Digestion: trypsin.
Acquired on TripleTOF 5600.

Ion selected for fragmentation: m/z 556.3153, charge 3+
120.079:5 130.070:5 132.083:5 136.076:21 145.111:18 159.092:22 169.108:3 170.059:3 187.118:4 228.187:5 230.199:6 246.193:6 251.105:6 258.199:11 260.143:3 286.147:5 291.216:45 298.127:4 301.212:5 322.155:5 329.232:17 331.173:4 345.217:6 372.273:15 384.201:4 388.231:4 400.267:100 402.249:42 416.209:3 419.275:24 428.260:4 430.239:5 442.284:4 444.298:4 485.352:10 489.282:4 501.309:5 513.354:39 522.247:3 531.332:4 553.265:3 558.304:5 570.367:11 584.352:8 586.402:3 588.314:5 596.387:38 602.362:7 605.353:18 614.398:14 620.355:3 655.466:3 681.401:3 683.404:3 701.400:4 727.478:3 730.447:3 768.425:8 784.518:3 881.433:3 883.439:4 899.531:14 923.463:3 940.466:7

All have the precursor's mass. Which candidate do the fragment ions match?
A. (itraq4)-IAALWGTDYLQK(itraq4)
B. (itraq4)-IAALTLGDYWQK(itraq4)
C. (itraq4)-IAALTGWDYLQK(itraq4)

B. For the b and y ions, the match counts are 5 for A, 13 for B and 6 for C.

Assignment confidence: 99%
What each peak is: 136.076 Imm-Y | 145.111 cleaved tag | 159.092 Imm-W | 230.199 a1 | 291.216 y1 | 329.232 b2 | 372.273 a3 | 400.267 b3 | 402.249 y2-NH3 | 419.275 y2 | 513.354 b4 | 586.402 a5 | 596.387 b5-H2O | 605.353 y3 | 614.398 b5 | 727.478 b6 | 768.425 y4 | 784.518 b7 | 883.439 y5 | 899.531 b8 | 940.466 y6